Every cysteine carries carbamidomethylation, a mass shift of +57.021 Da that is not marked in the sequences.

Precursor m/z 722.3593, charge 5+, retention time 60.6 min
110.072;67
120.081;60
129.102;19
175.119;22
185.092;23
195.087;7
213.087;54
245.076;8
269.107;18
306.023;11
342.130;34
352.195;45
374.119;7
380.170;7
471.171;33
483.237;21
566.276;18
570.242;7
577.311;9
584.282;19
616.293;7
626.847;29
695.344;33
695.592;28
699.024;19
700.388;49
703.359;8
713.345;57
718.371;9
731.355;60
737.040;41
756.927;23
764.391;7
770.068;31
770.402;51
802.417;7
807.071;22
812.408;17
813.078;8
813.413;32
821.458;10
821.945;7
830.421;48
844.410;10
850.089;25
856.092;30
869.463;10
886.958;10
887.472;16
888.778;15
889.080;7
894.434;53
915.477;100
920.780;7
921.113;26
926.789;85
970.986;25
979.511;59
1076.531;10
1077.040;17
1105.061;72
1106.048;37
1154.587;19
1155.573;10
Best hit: TIHMTFVPDEEVGGHQGMELFVQRPEFHALR - confident
Monoisotopic mass: 3606.7500 Da | Precursor error: +2.8 ppm | Matched intensity: 81% | Backbone bonds with an ion: 22 of 30 | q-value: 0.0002 | Measured neutral mass: 3606.760 Da
Explained peaks:
- y15²⁺, 915.477
- y24³⁺, 926.789
- y19²⁺, 1105.061
- Imm-H, 110.072
- Imm-F, 120.081
- b6, 731.355
- y16²⁺, 979.511
- b6-H2O, 713.345
- internal PD, 213.087
- y23³⁺, 894.434
- y20³⁺ M+1, 770.402
- y11²⁺, 700.388
- b7, 830.421
- b3, 352.195
- y19³⁺, 737.040
- internal PDE, 342.130
- internal PDEE, 471.171
- y20³⁺, 770.068
- y22³⁺, 856.092
- y10²⁺, 626.847
- y16-NH3²⁺, 970.986
- internal PD-CO, 185.092
- y12²⁺, 756.927
- y1, 175.119
- b4, 483.237
- y20²⁺, 1154.587
- b5, 584.282
- y17³⁺, 699.024
- internal HM, 269.107
- b5-H2O, 566.276
- y18²⁺ M+1, 1077.040
- b7-H2O, 812.408
- y14²⁺, 886.958
- y7, 869.463
- y18²⁺, 1076.531
- y13²⁺, 821.458
- y9²⁺, 577.311
- y21³⁺, 813.078
- a6, 703.359
- internal DE, 245.076
- internal GH, 195.087
- internal DEE, 374.119
- internal PDEEV, 570.242
- internal GGHQ, 380.170

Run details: Species sampled: Homo sapiens. The sample: run type: fraction series; material: kidney cortex biopsy, pooled; fraction: gel slice 15. Enzyme: trypsin. Instrument | Q Exactive HF.